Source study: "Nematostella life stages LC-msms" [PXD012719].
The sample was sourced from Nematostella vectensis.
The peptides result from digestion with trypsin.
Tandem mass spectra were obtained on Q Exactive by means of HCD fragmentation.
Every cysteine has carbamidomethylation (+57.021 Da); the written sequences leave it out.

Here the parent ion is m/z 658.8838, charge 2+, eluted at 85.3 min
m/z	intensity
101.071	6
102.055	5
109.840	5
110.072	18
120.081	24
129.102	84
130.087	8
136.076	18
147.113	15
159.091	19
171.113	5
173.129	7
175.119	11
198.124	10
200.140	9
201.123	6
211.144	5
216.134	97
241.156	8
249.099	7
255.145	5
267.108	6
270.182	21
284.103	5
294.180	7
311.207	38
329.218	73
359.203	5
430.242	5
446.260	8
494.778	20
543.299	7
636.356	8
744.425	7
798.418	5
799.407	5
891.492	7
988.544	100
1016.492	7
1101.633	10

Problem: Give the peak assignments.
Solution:
* 102.055 = Imm-E
* 120.081 = Imm-F
* 129.102 = y1-18
* 130.087 = y1-17
* 147.113 = y1
* 171.113 = internal-LG
* 198.124 = b2-18
* 211.144 = internal-IP
* 216.134 = b2
* 311.207 = b3-18
* 329.218 = b3
* 446.260 = y4
* 494.778 = y9(2+)
* 744.425 = y7
* 891.492 = y8
* 988.544 = y9
* 1101.633 = y10

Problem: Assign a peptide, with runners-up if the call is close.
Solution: SKIPFANILGEK
Estimated confidence: very strong

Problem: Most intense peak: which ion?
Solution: Peak at m/z 988.544, assigned y9: the last 9 residues (PFANILGEK), charge 1+.

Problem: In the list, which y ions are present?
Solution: y1, y4, y7, y8, y9 and y10.

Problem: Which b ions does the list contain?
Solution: b2 and b3.

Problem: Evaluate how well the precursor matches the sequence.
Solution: The expected m/z is 658.8823, making the error +2.3 ppm.